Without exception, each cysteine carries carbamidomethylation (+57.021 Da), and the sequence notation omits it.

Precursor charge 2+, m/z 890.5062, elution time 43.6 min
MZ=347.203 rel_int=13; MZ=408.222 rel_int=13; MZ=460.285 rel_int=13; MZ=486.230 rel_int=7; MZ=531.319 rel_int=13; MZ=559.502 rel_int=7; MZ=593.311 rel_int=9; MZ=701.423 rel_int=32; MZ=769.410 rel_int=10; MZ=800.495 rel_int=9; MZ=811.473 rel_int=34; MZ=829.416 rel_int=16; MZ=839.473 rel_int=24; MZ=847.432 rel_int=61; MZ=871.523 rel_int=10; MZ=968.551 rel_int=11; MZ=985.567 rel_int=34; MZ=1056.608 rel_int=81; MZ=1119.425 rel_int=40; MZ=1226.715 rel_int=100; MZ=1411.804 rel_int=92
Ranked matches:
1. TGPLGQGIANAVGLALAEK (almost certain)
Formula: C78H134N22O25
Calculated monoisotopic mass: 1778.9890 Da
Precursor error: +4.9 ppm
Share of listed intensity explained: 72%
Cleavages seen: 10 of 18
Specificity: one end was not made by the enzyme
Peak labels:
* 460.285 = y4
* 531.319 = y5
* 701.423 = y7
* 800.495 = y8
* 871.523 = y9
* 985.567 = y10
* 1056.608 = y11
* 1226.715 = y13
* 1411.804 = y15
* 811.473 = y17²⁺
* 968.551 = y10-NH3
* 408.222 = b5-H2O
* 593.311 = b7-H2O

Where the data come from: The biological material was derived from Arabidopsis thaliana. The proteins had been digested by trypsin. What were the spectra measured on? Q Exactive.